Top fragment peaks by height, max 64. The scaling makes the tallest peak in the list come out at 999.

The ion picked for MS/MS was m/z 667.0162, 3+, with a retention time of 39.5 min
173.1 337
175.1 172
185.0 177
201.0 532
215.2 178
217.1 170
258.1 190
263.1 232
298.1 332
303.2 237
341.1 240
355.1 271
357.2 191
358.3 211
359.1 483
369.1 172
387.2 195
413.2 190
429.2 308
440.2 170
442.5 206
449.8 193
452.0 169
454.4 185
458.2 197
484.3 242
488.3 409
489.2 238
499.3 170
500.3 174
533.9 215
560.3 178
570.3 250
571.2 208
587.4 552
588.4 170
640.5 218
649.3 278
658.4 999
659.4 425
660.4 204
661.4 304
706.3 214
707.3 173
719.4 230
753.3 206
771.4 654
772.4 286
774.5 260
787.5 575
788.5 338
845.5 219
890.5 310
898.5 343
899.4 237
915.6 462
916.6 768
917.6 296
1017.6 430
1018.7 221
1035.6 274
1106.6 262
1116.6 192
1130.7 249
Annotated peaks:
303.2 → y_3
488.3 → y_5
587.4 → y_6
658.4 → y_7
787.5 → y_8
915.6 → y_9
201.0 → b_2
258.1 → b_3
387.2 → b_4
458.2 → b_5
771.4 → b_8
898.5 → y_9-17
369.1 → b_4-18
440.2 → b_5-18
753.3 → b_8-18
484.3 → b_10-18^2+
533.9 → b_11-18^2+
173.1 → a_2
661.4 → precursor-18^3+
588.4 → y_6 13C
659.4 → y_7 13C
772.4 → b_8 13C
788.5 → y_8 13C
899.4 → y_9-17 13C
Best match: AEGEAEAIITVQEAVANGVK
Estimated probability: 0.99
Modifications: none; Formula: C85H143N23O32; Mass error: -0.1 ppm; Share of listed intensity explained: 46%; Bonds covered: 11 of 19; Precursor neutral mass: 1998.027 Da; Stretches of unproven order: A1-E2, E6-I8, I9-V11, A16-N17, G18-K20

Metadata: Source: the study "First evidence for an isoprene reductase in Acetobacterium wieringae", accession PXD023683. The sample: organism: enrichment culture (Acetobacterium wieringae and Comamonas sp.); material: cells; medium: H2/bicarbonate minimal medium; treatment: no isoprene; time: 10 days. The enzyme used for digestion was trypsin. The spectra come from Orbitrap Fusion Lumos, and fragmentation was by HCD. Expect fragment mass errors of up to 0.5 m/z.